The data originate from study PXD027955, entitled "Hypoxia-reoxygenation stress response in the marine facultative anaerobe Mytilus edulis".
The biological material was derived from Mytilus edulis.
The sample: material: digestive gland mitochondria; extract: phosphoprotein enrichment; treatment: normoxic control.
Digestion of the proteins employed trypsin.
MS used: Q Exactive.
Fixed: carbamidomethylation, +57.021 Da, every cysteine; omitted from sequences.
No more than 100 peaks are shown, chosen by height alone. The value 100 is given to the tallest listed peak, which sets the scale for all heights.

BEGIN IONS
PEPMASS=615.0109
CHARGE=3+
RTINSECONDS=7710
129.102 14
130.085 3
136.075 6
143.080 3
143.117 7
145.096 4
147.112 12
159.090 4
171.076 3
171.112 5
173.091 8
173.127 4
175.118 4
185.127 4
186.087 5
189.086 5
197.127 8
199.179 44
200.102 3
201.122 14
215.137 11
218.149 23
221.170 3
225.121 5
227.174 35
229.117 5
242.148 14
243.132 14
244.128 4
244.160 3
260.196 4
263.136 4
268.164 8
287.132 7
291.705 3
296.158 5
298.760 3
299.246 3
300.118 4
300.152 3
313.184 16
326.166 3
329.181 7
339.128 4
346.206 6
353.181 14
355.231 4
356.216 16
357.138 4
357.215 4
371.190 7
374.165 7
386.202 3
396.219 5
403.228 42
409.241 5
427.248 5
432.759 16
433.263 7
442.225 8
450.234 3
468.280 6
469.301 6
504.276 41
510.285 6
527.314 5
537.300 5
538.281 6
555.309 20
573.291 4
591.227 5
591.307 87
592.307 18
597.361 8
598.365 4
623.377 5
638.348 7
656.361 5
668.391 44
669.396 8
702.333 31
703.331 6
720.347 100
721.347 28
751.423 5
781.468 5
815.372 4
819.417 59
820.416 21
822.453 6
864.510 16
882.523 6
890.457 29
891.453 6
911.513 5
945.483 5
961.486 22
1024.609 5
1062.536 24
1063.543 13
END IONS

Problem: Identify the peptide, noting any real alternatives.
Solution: LLELQAITAAVESTGQAK
Conf.: high

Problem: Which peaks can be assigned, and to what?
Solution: 147.112 is y1 | 218.149 is y2 | 346.206 is y3 | 403.228 is y4 | 504.276 is y5 | 591.307 is y6 | 296.158 is y6++ | 720.347 is y7 | 819.417 is y8 | 890.457 is y9 | 961.486 is y10 | 1062.536 is y11 | 227.174 is b2 | 356.216 is b3 | 469.301 is b4 | 597.361 is b5 | 668.391 is b6 | 781.468 is b7 | 882.523 is b8 | 1024.609 is b10 | 129.102 is y1-H2O | 130.085 is y1-NH3 | 201.122 is y2-NH3 | 329.181 is y3-NH3 | 386.202 is y4-NH3 | 244.128 is y5-NH3++ | 573.291 is y6-H2O | 702.333 is y7-H2O | 864.510 is b8-H2O | 199.179 is a2 | 143.080 is internal AA | 143.117 is internal AV-CO | 145.096 is internal TA-CO | 171.076 is internal ST-H2O | 171.112 is internal AV | 173.091 is internal TA | 185.127 is internal AI | 186.087 is internal GQ | 189.086 is internal ST | 197.127 is internal IT-H2O | 200.102 is internal QA | 215.137 is internal IT | 225.121 is internal LE-H2O | 229.117 is internal VE | 242.148 is internal LQ | 243.132 is internal LE | 287.132 is internal TGQ | 300.152 is internal AVE | 313.184 is internal LQA | 353.181 is internal ELQ-H2O | 371.190 is internal ELQ | 374.165 is internal STGQ | 442.225 is internal ELQA | 592.307 is y6 isotope | 598.365 is b5 isotope | 669.396 is b6 isotope | 703.331 is y7-H2O isotope | 721.347 is y7 isotope | 820.416 is y8 isotope | 891.453 is y9 isotope | 1063.543 is y11 isotope

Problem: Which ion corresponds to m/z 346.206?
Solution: The ion at m/z 346.206 is y3, corresponding to the last 3 residues (QAK), charge 1+.